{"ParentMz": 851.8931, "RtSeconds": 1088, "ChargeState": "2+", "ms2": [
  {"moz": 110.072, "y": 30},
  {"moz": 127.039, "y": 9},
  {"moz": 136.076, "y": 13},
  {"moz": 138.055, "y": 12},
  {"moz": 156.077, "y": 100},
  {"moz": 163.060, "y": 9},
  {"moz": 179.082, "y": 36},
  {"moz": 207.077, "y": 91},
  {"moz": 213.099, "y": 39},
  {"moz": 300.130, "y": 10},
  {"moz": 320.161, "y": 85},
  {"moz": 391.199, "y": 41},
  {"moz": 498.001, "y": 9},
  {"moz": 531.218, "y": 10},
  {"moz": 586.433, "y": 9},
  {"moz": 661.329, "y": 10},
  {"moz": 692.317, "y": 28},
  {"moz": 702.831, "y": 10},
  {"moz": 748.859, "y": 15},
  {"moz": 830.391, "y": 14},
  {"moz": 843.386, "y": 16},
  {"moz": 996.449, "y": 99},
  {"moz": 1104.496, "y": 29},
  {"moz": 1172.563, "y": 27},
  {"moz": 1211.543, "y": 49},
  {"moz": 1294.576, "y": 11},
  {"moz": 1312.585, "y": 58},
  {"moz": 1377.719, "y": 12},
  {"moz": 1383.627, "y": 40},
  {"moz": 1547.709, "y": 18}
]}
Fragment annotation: 156.077 y1, 996.449 y10, 207.077 b1, 320.161 b2, 1312.585 y13, 1211.543 y12, 391.199 b3, 1383.627 y14, 213.099 y2, 179.082 a1, 110.072 imm. H, 692.317 y14^2, 1172.563 b10, 1547.709 b15, 843.386 precursor-17^2, 748.859 y15^2, 136.076 imm. Y, 1294.576 y13-18, 300.130 y3, 531.218 y6
Possible identities:
  [Carbamyl]-YLATSQPRPDSSGSGH - 0.90
Error: +0.6 ppm | Bonds covered: 9 of 15 | Organism: Mus musculus | Order not shown by the fragments: S5-Q6, P7-D10, S11-G13

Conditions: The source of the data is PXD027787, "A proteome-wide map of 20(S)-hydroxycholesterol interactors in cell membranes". Material from Mus musculus was analysed. Digestion enzyme: trypsin. These are HCD spectra.